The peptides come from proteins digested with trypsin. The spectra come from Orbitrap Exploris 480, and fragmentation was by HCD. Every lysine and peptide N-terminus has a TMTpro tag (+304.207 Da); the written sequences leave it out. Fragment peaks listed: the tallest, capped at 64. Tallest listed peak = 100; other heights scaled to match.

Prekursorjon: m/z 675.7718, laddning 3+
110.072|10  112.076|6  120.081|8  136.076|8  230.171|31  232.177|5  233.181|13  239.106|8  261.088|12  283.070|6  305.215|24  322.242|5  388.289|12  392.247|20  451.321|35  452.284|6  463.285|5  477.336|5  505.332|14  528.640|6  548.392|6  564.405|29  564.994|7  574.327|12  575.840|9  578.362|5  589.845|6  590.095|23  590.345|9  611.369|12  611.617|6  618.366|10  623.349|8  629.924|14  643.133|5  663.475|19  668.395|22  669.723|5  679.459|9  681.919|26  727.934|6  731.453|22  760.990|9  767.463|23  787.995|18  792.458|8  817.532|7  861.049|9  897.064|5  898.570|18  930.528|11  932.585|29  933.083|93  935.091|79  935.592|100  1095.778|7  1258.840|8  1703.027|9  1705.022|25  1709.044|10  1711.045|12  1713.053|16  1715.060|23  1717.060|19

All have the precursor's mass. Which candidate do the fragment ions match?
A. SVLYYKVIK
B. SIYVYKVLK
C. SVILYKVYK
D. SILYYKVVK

Select B (SIYVYKVLK). Matched b and y ions: 14 for A, 18 for B, 4 for C and 6 for D.

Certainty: secure, 99%
Fragment matches: 136.076 Y immonium; 305.215 cleaved tag; 392.247 b1+; 451.321 y1+; 477.336 a2+; 505.332 b2+; 548.392 y4++; 564.405 y2+; 629.924 y5++; 663.475 y3+; 668.395 b3+; 679.459 y6++; 681.919 b6++; 731.453 b7++; 760.990 y7++; 767.463 b4+; 787.995 b8++; 817.532 y8++; 930.528 b5+; 1095.778 y4+; 1258.840 y5+